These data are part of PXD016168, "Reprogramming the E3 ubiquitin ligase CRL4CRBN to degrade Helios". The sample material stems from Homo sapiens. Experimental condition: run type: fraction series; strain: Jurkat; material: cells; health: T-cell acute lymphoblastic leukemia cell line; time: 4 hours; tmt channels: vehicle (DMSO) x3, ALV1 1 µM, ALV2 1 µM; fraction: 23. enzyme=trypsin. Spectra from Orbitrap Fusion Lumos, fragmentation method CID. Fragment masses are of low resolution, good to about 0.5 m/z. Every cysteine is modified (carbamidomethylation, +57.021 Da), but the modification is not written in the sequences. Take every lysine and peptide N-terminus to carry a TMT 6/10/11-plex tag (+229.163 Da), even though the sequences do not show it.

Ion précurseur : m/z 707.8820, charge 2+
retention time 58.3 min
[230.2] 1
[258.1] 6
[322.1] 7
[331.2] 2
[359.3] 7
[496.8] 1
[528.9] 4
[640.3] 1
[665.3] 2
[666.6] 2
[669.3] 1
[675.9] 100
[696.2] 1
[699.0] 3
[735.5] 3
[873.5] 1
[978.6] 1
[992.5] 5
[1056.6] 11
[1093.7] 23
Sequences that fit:
#1 EPPLGGVVDM[+15.9949]R (strong, 90%)
PTMs: oxidation on M10
Chemical formula: C58[13C]4H104N15[15N]O19S
Monoisotopic mass: 1413.7489 Da
Mass error: +0.4 ppm
Backbone bonds with an ion: 3 of 10
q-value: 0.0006
Protein's organism: Homo sapiens
Precursor neutral mass: 1413.749 Da
Residues whose order the peaks leave open: P2-V8, M10-R11
What each peak is:
322.1,y2
1056.6,y10
528.9,y10^2+
359.3,b1
978.6,b8
1093.7,b9
331.2,a1
699.0,precursor-H2O^2+